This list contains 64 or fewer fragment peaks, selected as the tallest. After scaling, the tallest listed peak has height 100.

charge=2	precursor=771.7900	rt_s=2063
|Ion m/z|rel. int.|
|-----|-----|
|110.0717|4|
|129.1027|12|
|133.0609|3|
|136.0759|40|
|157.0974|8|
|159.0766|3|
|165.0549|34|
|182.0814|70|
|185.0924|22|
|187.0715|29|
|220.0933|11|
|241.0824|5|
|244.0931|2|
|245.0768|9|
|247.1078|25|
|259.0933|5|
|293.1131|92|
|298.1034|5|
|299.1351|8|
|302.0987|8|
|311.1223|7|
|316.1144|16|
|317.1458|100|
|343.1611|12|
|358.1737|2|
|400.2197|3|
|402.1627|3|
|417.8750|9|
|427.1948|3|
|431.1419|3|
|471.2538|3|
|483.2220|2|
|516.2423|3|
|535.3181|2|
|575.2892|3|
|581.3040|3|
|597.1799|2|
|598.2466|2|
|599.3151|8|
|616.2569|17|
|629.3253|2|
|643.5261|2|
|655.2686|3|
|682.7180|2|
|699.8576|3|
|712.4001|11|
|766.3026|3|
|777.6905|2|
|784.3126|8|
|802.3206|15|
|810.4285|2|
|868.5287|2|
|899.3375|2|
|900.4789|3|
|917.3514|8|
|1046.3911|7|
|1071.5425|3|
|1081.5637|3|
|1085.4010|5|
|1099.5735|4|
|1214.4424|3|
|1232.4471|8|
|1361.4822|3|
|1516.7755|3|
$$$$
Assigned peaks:
* 182.0814 = y1 +Y
* 311.1223 = y2 +E
* 157.0974 = b2 +VG
* 343.1611 = b4 +AD
* 616.2569 = b7 +SAD
* 802.3206 = b9 +GE
* 917.3514 = b10 +D
* 1046.3911 = b11 +E
* 1232.4471 = b13 +GE
* 1361.4822 = b14 +E
* 293.1131 = y2-H2O
* 483.2220 = b6-H2O
* 598.2466 = b7-H2O
* 655.2686 = b8-H2O
* 784.3126 = b9-H2O
* 899.3375 = b10-H2O
* 1085.4010 = b12-H2O
* 1214.4424 = b13-H2O
* 129.1027 = a2
* 159.0766 = int. SA
* 187.0715 = int. AD
* 241.0824 = int. EE-H2O
* 244.0931 = int. GAD
* 245.0768 = int. ED
* 259.0933 = int. EE
* 298.1034 = int. EGE-H2O
* 302.0987 = int. DGE
* 316.1144 = int. EGE
* 431.1419 = int. GEDE
* 136.0759 = imm Y
Match: VGADSADGEDEGEEY (near certain, 99%)
Calculated monoisotopic mass: 1541.5642 Da
Protein match: Tubulin alpha-1C chain (TUBA1C, Q9BQE3)
Species: Homo sapiens
Residues the ladder does not order: V1-G2, A3-D4, S5-D7, G8-E9, G12-E13

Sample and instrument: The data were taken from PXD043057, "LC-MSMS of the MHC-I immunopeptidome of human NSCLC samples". The sample is from Homo sapiens. Experimental condition: material: lung tumor tissue; clinical group: non-small cell lung carcinoma; extract: MHC class I immunoprecipitation (W6/32), eluted peptides. Digestion protocol: none (no protease). Mass spectrometer: orbitrap.